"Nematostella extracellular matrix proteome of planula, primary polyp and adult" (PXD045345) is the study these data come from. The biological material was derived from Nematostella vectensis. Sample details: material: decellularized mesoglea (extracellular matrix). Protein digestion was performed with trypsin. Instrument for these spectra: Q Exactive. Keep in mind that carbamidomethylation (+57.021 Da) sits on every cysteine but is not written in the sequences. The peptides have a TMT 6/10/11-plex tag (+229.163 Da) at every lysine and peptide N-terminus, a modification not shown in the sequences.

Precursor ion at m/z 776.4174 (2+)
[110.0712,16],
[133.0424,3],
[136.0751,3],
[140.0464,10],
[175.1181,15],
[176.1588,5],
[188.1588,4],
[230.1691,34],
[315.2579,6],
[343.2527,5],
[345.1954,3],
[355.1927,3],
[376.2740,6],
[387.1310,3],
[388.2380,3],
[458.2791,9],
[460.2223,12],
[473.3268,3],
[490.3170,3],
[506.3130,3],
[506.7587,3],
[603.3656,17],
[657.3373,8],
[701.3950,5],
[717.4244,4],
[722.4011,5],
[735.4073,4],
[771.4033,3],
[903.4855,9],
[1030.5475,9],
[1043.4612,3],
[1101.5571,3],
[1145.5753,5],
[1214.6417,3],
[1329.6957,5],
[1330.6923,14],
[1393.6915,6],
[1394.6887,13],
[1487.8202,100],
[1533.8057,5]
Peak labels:
y1 175.1181
y7 717.4244
b1 343.2527
b2 458.2791
y10-CH4SO 1030.5475
y11-CH4SO 1145.5753
b5-CH4SO 771.4033
b9-CH4SO 1101.5571
b10-CH4SO 1214.6417
a1 315.2579
whole tag 230.1691
Match: LDTM[+15.9949]ETGTALVR (good, 90%)
Modifications: oxidation on M4
Chemical formula: C62[13C]4H115N16[15N]O23S
Monoisotopic mass: 1550.8177 Da
Precursor mass error: +1.6 ppm
Protein: Tripeptidyl-peptidase 2 (NEMVEDRAFT_v1g176183, A7T1C0)
Position in protein: 305-316